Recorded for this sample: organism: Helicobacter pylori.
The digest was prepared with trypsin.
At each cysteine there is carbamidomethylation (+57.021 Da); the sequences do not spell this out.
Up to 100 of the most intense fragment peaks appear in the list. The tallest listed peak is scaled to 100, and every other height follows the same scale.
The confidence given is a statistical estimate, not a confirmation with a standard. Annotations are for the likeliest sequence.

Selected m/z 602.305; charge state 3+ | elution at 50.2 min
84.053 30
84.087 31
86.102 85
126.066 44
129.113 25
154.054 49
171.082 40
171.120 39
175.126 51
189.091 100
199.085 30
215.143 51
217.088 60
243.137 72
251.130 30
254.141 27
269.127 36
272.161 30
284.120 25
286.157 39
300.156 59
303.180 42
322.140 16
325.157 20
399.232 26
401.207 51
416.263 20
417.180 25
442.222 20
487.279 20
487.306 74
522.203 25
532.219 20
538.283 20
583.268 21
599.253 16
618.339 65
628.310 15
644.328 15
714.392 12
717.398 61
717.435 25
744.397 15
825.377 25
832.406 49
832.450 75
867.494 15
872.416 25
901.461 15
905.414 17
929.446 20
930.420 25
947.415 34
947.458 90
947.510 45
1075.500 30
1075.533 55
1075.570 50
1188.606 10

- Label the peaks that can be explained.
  [(129.113, "immonium R"), (189.091, "a2"), (217.088, "b2"), (272.161, "internal TGI"), (286.157, "y2-NH3"), (300.156, "internal GIE"), (303.180, "y2"), (399.232, "y3-NH3"), (401.207, "internal ETGI"), (416.263, "y3"), (417.180, "internal DVMA"), (487.306, "y4"), (538.283, "y9++"), (599.253, "b6-H2O"), (618.339, "y5"), (717.398, "y6"), (744.397, "y13++"), (832.450, "y7"), (929.446, "y8-H2O"), (930.420, "y8-NH3"), (947.458, "y8"), (1075.570, "y9"), (1188.606, "y10")]

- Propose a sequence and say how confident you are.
  SETGIEIKN[+0.9840]DVMALQR, probability 99%

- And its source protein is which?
  Chaperone protein DnaK (dnaK, P55994, Helicobacter pylori), residues 240 to 255.